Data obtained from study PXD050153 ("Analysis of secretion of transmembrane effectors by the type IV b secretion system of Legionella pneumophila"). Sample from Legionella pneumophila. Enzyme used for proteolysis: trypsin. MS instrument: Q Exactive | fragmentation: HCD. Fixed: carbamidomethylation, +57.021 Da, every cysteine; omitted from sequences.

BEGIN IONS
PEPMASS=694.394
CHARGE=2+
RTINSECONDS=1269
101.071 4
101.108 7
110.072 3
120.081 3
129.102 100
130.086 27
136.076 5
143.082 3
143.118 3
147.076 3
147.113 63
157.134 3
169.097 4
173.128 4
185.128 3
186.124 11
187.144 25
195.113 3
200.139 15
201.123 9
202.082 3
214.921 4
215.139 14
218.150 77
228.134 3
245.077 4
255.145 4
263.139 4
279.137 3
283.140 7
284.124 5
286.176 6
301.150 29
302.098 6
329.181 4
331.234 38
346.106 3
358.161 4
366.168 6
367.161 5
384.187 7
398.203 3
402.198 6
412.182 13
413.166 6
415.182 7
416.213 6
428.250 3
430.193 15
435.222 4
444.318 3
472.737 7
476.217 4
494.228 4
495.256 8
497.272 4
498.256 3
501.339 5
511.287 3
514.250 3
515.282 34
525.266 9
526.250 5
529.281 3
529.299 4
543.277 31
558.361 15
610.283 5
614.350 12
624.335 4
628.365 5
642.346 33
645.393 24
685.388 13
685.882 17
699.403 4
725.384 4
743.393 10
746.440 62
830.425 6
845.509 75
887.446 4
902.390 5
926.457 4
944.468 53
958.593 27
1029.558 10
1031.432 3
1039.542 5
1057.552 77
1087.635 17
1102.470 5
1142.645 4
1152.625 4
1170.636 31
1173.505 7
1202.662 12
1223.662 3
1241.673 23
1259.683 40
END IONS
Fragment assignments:
129.102	y1-H2O+
218.150	y2+
1057.552	b11+
845.509	y9+
147.113	y1+
746.440	y8+
944.468	b10+
1259.683	y13+
331.234	y3+
515.282	a5+
642.346	b6+
543.277	b5+
1170.636	b12+
301.150	b3+
130.086	y1-NH3+
958.593	y10+
645.393	y7+
1241.673	b13+
685.882	p-NH3++
1087.635	y11+
200.139	y2-H2O+
430.193	b4+
558.361	y6+
685.388	p-H2O++
412.182	b4-H2O+
1202.662	y12+
614.350	a6+
186.124	b2+
1029.558	a11+
743.393	b7+
201.123	y2-NH3+
525.266	b5-H2O+
472.737	b10++
101.108	a1+
415.182	int. GDEI
283.140	b3-H2O+
302.098	int. GDE
830.425	b8+
413.166	b4-NH3+
402.198	a4+
284.124	b3-NH3+
1039.542	b11-H2O+
501.339	y5+
628.365	y7-NH3+
526.250	b5-NH3+
1142.645	a12+
358.161	int. DEI
725.384	b7-H2O+
1152.625	b12-H2O+
435.222	b9-H2O++
926.457	b10-H2O+
169.097	b2-NH3+
624.335	b6-H2O+
887.446	b9+
245.077	int. DE
444.318	y4+
529.281	b11++
202.082	int. SGG
185.128	int. LA
228.134	int. GGI
157.134	int. LA-CO
1223.662	b13-H2O+
Sequences that fit:
#1 KGDEIVTSGGILAK [very strong, 99%]
Modifications: none
Monoisotopic mass: 1386.7718 Da
Share of listed intensity explained: 86%
Backbone bonds with an ion: 13 of 13
Protein match: Sec translocon accessory complex subunit YajC (yajC, A0A129BXR8)
Location: 60-73
Precursor neutral mass: 1386.773 Da